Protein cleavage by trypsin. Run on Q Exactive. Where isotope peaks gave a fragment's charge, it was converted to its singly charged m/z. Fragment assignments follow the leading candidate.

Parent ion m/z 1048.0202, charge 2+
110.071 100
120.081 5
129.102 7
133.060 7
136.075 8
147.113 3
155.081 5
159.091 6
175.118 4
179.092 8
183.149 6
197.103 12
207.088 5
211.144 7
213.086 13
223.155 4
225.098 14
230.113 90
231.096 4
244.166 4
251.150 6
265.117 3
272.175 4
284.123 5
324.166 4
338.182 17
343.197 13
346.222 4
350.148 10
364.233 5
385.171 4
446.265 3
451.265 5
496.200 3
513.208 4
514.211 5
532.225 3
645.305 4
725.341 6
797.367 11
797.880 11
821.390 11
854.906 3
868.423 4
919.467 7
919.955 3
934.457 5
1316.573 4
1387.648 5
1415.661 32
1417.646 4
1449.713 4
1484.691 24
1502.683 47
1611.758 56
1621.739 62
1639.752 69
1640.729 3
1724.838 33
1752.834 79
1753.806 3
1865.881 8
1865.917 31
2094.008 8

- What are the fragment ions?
  110.071: imm(H)
230.113: y2
1752.834: b16
1639.752: b15
1621.739: b15-H2O
1611.758: a15
1502.683: b14
1724.838: a16
1415.661: b13
1865.917: b17
1484.691: b14-H2O
338.182: int SHL
225.098: int SH
343.197: y3
213.086: y2-NH3
197.103: int SH-CO
133.060: y1
211.144: int LP
183.149: int LP-CO
251.150: int HL
284.123: b3-H2O
514.211: b5-H2O
451.265: int SHLL
155.081: b2-H2O
207.088: int SH-H2O
364.233: int HLL
385.171: b4-H2O
223.155: int HL-CO
324.166: int VSH
645.305: b6
231.096: int TE
532.225: b5

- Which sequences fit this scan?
  ATETELAEERDAVSHLLPN [99%]

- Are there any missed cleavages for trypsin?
  1 left uncut: after R10.